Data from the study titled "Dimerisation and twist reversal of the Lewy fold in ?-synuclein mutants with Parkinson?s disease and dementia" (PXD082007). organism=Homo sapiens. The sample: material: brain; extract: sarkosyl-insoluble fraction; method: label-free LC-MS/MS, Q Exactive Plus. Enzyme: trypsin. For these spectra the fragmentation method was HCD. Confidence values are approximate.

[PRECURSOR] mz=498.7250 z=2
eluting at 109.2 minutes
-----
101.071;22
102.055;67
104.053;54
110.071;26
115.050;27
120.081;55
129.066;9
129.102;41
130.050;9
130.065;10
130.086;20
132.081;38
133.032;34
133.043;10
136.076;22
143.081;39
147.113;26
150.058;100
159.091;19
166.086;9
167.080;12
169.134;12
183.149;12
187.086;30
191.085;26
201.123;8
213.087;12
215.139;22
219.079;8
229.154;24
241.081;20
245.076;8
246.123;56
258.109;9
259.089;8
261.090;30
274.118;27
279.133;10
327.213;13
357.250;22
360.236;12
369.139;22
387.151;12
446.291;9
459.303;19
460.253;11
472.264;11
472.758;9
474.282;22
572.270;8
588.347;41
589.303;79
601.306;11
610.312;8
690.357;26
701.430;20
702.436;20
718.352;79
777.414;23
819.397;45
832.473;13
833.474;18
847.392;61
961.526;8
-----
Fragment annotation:
- 150.058: y1
- 327.213: b3
- 474.282: b4
- 589.303: b5
- 718.352: b6
- 847.392: b7
- 261.090: y2-H2O
- 690.357: a6
- 819.397: a7
- 102.055: Imm-E
- 104.053: Imm-M
- 120.081: Imm-F
Rank 1: RGLFDEEM
Certainty: very high
PTMs: none; Formula: C42H65N11O15S; Precursor mass error: -2.8 ppm; Share of listed intensity explained: 40%; Cleavages seen: 5 of 7; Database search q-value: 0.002; Protein match: Plectin (PLEC, Q15149); Position in protein: 4206-4213; Observed mass: 995.435 Da; Peptide ends: one end was not made by the enzyme; Order taken from the database: R1-L3